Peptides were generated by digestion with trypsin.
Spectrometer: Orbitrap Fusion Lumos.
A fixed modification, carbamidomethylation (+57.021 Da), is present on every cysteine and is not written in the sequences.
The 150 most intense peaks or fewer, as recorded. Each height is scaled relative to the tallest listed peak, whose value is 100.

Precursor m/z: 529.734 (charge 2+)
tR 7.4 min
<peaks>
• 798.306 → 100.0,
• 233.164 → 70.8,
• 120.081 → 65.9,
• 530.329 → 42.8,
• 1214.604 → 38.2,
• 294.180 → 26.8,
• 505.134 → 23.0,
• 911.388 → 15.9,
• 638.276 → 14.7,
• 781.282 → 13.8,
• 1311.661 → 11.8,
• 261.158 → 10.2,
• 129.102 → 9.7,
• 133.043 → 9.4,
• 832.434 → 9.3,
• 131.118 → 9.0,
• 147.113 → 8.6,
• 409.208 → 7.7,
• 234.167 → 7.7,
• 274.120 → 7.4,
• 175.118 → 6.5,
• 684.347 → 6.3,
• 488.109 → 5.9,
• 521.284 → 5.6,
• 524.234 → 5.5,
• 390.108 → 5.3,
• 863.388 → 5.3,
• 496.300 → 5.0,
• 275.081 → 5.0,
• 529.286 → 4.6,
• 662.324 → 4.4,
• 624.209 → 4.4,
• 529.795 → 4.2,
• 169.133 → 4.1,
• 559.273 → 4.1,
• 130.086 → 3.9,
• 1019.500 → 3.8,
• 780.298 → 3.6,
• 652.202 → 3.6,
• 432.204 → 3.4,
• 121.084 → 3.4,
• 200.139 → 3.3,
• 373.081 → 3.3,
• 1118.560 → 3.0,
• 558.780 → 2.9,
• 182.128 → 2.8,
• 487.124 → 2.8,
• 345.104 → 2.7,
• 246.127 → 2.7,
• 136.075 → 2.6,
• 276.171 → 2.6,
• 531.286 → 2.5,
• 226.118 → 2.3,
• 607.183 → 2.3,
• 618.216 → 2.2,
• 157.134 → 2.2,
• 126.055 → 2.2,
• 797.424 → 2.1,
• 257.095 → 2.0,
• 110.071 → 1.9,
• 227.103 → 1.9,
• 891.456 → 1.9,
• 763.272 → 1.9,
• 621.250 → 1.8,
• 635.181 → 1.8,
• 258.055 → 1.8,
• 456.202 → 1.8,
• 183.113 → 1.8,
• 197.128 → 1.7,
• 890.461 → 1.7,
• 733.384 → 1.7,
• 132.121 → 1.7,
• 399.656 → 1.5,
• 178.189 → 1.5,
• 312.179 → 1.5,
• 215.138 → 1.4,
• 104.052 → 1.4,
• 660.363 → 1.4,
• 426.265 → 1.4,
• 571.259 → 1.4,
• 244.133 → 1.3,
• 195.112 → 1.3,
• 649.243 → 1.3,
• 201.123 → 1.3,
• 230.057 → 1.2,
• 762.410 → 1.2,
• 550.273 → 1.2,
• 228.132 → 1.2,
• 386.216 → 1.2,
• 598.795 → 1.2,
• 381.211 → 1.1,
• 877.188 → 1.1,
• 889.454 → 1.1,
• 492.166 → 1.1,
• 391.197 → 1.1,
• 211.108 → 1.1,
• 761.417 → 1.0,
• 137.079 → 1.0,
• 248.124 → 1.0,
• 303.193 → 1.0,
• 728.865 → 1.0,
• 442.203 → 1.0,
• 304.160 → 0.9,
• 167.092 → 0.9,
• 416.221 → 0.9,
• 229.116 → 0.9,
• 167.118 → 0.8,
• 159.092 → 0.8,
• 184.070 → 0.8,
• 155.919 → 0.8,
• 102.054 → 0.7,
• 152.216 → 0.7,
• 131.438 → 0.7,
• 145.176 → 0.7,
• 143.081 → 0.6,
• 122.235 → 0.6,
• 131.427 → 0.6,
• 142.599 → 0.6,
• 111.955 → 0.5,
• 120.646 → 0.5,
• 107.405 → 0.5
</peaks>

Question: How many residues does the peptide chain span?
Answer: The peptide is 8 residues long.

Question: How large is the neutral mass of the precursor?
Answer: It comes to 1057.453 Da, via (m/z − 1.00728) × 2.

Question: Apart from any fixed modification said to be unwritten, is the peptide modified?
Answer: None to report.

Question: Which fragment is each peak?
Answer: 120.081: immonium F, 121.084: immonium F isotope, 129.102: y1-H2O, 130.086: y1-NH3, 133.043: immonium C(cam), 147.113: y1, 233.164: a2, 234.167: a2 isotope, 246.127: internal IC-CO, 261.158: b2, 274.120: internal IC, 275.081: internal CN, 276.171: y2-H2O, 294.180: y2, 345.104: internal NDD, 390.108: internal CND, 391.197: y3-H2O, 399.656: y6^2, 409.208: y3, 456.202: y7^2, 505.134: internal CNDD, 524.234: y4, 621.250: y5-NH3, 638.276: y5, 780.298: y6-H2O, 781.282: y6-NH3, 798.306: y6, 911.388: y7

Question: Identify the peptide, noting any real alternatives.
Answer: FICNDDFK (0.99)

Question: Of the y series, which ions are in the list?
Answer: y1, y2, y3, y4, y5, y6 and y7.

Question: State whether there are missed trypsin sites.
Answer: Count: 0.

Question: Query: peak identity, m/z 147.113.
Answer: m/z 147.113 is identified as y1, representing the last residue (K), charge 1+.